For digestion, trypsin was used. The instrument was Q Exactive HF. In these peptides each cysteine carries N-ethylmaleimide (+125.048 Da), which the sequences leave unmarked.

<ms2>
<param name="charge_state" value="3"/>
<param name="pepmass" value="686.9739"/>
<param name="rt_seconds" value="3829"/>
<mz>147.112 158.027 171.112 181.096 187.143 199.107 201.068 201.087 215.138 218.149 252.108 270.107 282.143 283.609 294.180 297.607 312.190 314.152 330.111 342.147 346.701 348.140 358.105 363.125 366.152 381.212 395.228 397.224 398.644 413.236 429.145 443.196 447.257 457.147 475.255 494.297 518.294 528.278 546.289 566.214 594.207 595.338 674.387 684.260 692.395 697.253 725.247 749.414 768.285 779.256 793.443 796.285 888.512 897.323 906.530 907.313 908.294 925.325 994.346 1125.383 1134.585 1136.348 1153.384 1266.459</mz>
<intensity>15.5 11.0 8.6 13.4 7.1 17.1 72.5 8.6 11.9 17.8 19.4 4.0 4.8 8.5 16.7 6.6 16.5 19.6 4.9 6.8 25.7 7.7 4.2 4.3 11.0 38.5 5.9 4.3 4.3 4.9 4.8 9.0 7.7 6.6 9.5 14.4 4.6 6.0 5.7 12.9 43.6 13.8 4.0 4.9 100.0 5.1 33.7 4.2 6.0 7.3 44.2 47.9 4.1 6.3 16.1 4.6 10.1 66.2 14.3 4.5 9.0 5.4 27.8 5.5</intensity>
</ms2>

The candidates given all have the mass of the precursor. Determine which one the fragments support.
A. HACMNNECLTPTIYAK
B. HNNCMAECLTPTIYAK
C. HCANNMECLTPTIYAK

Answer: B

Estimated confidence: secure, 99%
Assignments: y1 = 147.112, int(TP-CO) = 171.112, int(TP-H2O) = 181.096, int(LT-CO) = 187.143, int(TP) = 199.107, int(AE) = 201.087, int(LT) = 215.138, y2 = 218.149, b2 = 252.108, int(LTP-H2O) = 294.180, b4++ = 297.607, int(LTP) = 312.190, int(CL-CO) = 314.152, int(EC-CO) = 330.111, int(CL) = 342.147, y6++ = 346.701, b3-H2O = 348.140, int(EC) = 358.105, b5++ = 363.125, b3 = 366.152, y3 = 381.212, y7++ = 397.224, b6++ = 398.644, int(LTPT) = 413.236, int(AEC) = 429.145, int(CLT) = 443.196, int(NNC) = 457.147, int(PTIY) = 475.255, y4 = 494.297, int(PTIYA) = 546.289, a4 = 566.214, b4 = 594.207, y5 = 595.338, y6-H2O = 674.387, b10++ = 684.260, y6 = 692.395, a5 = 697.253, b5 = 725.247, a6 = 768.285, b6-NH3 = 779.256, y7 = 793.443, b6 = 796.285, y8-H2O = 888.512, y8 = 906.530, b7-H2O = 907.313, b7-NH3 = 908.294, b7 = 925.325, a8 = 1125.383, y9 = 1134.585, b8-NH3 = 1136.348, b8 = 1153.384, b9 = 1266.459